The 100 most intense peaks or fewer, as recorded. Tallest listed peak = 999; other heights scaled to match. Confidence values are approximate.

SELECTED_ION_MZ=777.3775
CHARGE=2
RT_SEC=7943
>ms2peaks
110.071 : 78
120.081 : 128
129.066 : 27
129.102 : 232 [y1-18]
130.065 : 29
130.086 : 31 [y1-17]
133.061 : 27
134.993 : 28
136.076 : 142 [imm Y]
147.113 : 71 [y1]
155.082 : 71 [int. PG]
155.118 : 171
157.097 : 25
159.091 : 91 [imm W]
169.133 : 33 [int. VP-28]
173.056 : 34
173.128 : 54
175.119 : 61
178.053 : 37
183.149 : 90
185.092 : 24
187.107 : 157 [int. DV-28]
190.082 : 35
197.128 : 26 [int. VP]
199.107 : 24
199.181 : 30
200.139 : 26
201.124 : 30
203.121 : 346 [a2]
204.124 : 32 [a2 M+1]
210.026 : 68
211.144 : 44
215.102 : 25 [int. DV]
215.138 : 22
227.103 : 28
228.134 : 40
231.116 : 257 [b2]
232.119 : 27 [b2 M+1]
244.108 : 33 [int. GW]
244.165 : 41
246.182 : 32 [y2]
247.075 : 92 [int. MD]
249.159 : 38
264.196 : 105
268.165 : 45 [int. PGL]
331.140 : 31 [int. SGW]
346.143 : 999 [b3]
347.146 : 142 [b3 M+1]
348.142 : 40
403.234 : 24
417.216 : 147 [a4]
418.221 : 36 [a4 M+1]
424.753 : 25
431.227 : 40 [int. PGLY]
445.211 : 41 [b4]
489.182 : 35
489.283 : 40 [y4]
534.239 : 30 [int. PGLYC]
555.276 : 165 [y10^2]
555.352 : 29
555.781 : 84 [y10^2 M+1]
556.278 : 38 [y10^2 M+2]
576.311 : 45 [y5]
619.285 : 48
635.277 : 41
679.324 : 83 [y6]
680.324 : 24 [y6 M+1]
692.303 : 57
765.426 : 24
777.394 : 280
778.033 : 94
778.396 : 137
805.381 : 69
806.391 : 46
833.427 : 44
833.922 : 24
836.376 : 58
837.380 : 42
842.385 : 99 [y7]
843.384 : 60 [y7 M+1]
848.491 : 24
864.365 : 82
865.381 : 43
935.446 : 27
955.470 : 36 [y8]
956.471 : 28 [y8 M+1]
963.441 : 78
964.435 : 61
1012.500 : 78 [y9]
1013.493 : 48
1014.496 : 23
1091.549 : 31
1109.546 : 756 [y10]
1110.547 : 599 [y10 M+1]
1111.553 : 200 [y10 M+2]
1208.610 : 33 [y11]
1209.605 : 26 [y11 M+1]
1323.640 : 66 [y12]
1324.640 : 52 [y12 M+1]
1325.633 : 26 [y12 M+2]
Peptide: VMDVPGLYCSGWVK 0.99
Chemical formula: C71H108N16O19S2 | Monoisotopic mass: 1552.7418 Da | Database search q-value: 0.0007 | Protein match: NADPH:adrenodoxin oxidoreductase, mitochondrial (FDXR, P22570) | Protein's organism: Homo sapiens | Neutral mass: 1552.740 Da | Stretches of unproven order: V1-M2, G11-W12

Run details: The study's record names Homo sapiens and Mus musculus. Proteolysis was carried out with trypsin. Acquisition instrument: Q Exactive.